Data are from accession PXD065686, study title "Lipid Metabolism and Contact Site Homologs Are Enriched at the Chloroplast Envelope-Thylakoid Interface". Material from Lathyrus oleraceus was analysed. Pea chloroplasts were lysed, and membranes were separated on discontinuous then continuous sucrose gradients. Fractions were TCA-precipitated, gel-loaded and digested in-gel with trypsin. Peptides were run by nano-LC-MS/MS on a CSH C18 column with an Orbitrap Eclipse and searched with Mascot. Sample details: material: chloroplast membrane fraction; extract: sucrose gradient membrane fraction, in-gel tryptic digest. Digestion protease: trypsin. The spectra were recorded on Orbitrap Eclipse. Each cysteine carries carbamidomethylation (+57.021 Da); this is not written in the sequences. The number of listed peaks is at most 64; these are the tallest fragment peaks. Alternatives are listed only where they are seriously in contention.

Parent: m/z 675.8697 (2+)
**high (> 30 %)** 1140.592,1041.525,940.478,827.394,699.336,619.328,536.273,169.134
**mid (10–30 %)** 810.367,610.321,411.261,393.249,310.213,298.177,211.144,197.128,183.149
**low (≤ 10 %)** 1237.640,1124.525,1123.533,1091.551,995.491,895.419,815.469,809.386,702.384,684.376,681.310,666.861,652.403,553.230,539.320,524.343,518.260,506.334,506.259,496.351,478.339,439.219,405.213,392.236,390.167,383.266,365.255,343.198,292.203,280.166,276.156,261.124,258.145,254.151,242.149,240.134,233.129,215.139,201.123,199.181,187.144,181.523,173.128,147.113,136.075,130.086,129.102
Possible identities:
1. LPVTIQYPYEK (very high, 99%)
Cleavages seen: 10 of 10
Stretches of unproven order: none
Peaks accounted for: y1-H2O 129.102, y1-NH3 130.086, immonium Y 136.075, y1 147.113, internal PV-CO 169.134, internal VT-CO 173.128, a2 183.149, internal TI-CO 187.144, internal PV 197.128, internal VT 201.123, b2 211.144, internal TI 215.139, internal YP-CO 233.129, internal IQ 242.149, y2-H2O 258.145, internal YP 261.124, y2 276.156, internal PVT-H2O 280.166, b3-H2O 292.203, internal PVT 298.177, b3 310.213, internal TIQ 343.198, a4 383.266, internal PYE 390.167, b4-H2O 393.249, internal IQY 405.213, b4 411.261, y3 439.219, a5 496.351, internal TIQY 506.259, b5-H2O 506.334, y4-H2O 518.260, b5 524.343, y4 536.273, internal PVTIQ 539.320, internal YPYE 553.230, y10-H2O²⁺ 610.321, y10²⁺ 619.328, b6 652.403, precursor-H2O²⁺ 666.861, y5 699.336, internal PVTIQY 702.384, y6-H2O 809.386, y6-NH3 810.367, b7 815.469, y6 827.394, y7 940.478, y8 1041.525, y9 1140.592, y10 1237.640